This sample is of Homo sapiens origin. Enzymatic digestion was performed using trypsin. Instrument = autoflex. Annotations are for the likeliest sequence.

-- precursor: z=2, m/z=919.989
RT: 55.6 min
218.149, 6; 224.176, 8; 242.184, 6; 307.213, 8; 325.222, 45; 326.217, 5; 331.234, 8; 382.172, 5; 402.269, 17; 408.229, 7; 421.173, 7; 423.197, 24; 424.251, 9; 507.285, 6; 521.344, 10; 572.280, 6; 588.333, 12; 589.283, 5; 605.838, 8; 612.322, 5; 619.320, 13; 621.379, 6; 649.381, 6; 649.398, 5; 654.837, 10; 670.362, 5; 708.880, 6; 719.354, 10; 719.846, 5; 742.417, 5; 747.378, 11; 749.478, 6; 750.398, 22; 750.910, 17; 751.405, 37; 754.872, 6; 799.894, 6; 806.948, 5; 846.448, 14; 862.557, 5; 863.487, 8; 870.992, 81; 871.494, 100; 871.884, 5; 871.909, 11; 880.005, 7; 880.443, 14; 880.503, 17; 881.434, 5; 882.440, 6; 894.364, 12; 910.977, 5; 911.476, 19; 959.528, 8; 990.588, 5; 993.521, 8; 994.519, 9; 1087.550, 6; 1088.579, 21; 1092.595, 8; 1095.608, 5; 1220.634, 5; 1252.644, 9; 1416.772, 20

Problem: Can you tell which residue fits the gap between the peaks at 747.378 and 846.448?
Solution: The separation is 99.070, consistent with valine (V) at residue mass 99.068.

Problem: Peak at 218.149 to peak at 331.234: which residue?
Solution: Between the peaks lies a gap of 113.085, matching leucine or isoleucine (L/I), for which the residue mass is 113.084.

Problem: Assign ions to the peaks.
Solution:
mz,ion
218.149,y2+ +AK
331.234,y3+ +I
402.269,y4+ +A
588.333,y6+ +GE
751.405,y7+ +Y
880.443,y8+ +E
993.521,y9+ +L
1092.595,y10+ +V
1220.634,y11+ +Q
1416.772,y13+ +PV
708.880,y13++
242.184,b2+ +KL
423.197,b3+ +T[Phospho]
619.320,b5+ +PV
747.378,b6+ +Q
846.448,b7+ +V
959.528,b8+ +L
1088.579,b9+ +E
654.837,b11++ +YG
719.354,b12++ +E
754.872,b13++ +A
750.398,y14-H3PO4++
806.948,y15-H3PO4++
224.176,b2-H2O+
325.222,b3-H3PO4+
521.344,b5-H3PO4+
649.398,b6-H3PO4+
990.588,b9-H3PO4+
605.838,b11-H3PO4++
670.362,b12-H3PO4++
870.992,parent-H3PO4++
910.977,parent-H2O++
911.476,parent-NH3++
421.173,internal YGEA
871.494,parent-H3PO4++ iso1
994.519,y9+ iso1

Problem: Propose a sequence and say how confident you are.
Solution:
#1 KLT[Phospho]PVQVLEYGEAIAK	99%